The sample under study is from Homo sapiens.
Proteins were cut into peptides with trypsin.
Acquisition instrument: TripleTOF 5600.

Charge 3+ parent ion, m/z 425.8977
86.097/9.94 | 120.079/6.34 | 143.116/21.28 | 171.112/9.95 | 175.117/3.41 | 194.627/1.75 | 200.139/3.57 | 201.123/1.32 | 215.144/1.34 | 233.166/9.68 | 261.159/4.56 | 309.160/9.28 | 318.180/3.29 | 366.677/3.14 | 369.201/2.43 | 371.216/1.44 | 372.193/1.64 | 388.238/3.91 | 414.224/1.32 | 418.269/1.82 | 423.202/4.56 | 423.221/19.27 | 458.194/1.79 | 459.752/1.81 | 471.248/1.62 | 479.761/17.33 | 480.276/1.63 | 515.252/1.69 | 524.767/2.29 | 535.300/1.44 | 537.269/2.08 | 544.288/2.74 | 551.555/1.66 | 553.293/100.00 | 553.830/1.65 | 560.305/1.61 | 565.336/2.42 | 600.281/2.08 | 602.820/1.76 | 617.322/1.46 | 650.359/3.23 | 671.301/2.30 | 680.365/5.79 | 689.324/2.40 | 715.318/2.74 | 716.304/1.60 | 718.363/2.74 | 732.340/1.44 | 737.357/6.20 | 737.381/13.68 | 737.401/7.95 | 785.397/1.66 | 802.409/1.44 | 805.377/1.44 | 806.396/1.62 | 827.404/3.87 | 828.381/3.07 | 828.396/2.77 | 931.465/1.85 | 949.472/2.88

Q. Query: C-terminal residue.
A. R, arginine.

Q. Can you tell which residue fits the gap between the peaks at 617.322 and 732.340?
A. Spacing 115.018 -> aspartate (D), residue mass 115.027.

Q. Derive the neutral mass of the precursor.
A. Neutral mass: 1274.671 Da; formula: (m/z − 1.00728) × 3.

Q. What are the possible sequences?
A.
1. AVFILDNDGRR [very high]

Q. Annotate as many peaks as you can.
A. L/I immonium at 86.097, F immonium at 120.079, a2 at 143.116, b2 at 171.112, y1 at 175.117, y3(2+) at 194.627, FI-28 internal at 233.166, FI internal at 261.159, y5(2+) at 309.160, b3 at 318.180, y6(2+) at 366.677, y3-17 at 371.216, y3 at 388.238, y7(2+) at 423.221, y8-17(2+) at 471.248, y8(2+) at 479.761, y9-18(2+) at 544.288, y9(2+) at 553.293, y5-17 at 600.281, y10(2+) at 602.820, y5 at 617.322, y6-17 at 715.318, y6 at 732.340, y7-18 at 827.404, y7-17 at 828.396

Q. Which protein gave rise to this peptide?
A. Coatomer subunit zeta-2 (COPZ2, Q9P299), residues 48 to 58.